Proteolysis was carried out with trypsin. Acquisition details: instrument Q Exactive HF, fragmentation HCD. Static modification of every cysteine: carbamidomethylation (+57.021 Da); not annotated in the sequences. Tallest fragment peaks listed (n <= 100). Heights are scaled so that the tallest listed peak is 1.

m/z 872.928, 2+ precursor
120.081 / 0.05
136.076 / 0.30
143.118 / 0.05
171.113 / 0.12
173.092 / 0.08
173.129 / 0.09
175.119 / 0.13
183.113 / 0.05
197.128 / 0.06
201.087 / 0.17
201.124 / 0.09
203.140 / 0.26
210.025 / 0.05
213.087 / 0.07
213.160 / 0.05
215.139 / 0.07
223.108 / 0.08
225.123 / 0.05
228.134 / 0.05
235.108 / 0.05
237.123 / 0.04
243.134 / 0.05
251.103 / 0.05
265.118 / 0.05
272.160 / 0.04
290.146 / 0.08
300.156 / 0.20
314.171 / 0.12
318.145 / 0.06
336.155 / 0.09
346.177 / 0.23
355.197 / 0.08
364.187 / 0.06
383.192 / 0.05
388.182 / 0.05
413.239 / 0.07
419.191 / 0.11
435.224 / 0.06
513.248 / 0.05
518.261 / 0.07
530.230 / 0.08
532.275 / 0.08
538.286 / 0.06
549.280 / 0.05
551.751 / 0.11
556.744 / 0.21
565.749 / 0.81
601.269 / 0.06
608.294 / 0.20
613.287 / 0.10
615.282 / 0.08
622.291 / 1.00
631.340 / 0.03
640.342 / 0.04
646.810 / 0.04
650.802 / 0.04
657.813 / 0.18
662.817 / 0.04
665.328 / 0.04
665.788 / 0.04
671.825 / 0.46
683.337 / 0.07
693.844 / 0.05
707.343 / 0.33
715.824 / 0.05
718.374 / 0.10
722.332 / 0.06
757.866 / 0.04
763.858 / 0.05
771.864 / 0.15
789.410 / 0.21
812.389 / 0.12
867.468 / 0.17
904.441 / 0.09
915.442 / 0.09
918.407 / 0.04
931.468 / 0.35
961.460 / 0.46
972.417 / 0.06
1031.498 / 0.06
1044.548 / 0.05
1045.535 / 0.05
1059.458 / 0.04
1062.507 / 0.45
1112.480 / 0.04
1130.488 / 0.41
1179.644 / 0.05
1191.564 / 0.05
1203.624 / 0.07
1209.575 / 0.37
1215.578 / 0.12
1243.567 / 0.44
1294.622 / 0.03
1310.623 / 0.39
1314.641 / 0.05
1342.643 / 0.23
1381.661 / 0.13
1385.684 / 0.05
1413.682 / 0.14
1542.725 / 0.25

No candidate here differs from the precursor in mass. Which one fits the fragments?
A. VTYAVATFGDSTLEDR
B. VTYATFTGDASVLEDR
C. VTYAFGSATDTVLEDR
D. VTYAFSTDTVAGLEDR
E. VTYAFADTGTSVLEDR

B, namely VTYATFTGDASVLEDR. Looking at matched b and y ions, we get 9 for A, 17 for B, 10 for C, 9 for D and 11 for E.

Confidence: 90%
Peaks accounted for:
961.46,y9
1062.51,y10
1310.62,y12
1209.58,y11
136.08,imm(Y)
346.18,b3-H2O
789.41,y7
1381.66,y13
175.12,y1
419.19,y3
718.37,y6
904.44,y8
201.12,b2
173.13,a2
336.16,int(TYA)
290.15,y2
532.28,y4
518.26,b5-H2O
683.34,b6
435.22,b4
318.15,int(TYA-H2O)
364.19,b3
1191.56,y11-H2O
763.86,y14-H2O^2+
120.08,imm(F)
183.11,b2-H2O
646.81,y12-H2O^2+
665.33,b6-H2O
631.34,y5